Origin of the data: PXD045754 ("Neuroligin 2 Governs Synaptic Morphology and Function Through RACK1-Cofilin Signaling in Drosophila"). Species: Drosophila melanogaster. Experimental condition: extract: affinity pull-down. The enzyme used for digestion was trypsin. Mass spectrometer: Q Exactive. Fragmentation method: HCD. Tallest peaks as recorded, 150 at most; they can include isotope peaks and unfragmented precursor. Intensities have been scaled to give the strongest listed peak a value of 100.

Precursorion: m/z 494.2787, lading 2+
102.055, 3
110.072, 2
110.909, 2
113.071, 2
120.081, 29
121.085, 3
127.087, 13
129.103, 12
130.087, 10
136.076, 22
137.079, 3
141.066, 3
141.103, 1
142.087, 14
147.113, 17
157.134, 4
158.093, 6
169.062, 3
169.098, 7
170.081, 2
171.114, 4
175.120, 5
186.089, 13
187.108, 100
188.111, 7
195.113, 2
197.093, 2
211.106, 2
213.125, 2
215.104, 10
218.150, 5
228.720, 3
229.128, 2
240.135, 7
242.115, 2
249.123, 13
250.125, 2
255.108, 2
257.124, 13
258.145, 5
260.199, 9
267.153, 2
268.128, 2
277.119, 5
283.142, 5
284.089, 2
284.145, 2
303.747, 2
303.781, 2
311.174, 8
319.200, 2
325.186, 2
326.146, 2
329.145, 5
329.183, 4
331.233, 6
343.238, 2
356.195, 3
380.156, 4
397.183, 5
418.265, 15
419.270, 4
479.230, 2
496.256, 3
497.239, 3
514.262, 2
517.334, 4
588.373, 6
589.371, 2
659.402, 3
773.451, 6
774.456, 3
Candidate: DVNAAVSAIK
Estimated confidence: 0.99
Competing matches: none
PTMs: none
Monoisotopic mass: 986.5397 Da
Precursor error: +3.2 ppm
Intensity explained: 57%
Bonds covered: 8 of 9
Protein: Tubulin alpha-4 chain (alphaTub67C, P06606)
Neutral mass: 986.543 Da
Annotated peaks: 129.10 (y1-18), 130.09 (y1-17), 147.11 (y1), 158.09 (int NA-28), 171.11 (int AV), 186.09 (int NA), 187.11 (a2), 188.11 (a2 iso1), 197.09 (b2-18), 215.10 (b2), 240.14 (int AVS-18), 257.12 (int NAA), 258.15 (int AVS), 260.20 (y2), 329.15 (b3), 329.18 (int AAVS), 331.23 (y3), 356.20 (int VNAA), 418.27 (y4), 419.27 (y4 iso1), 517.33 (y5), 588.37 (y6), 589.37 (y6 iso1), 659.40 (y7), 773.45 (y8), 774.46 (y8 iso1)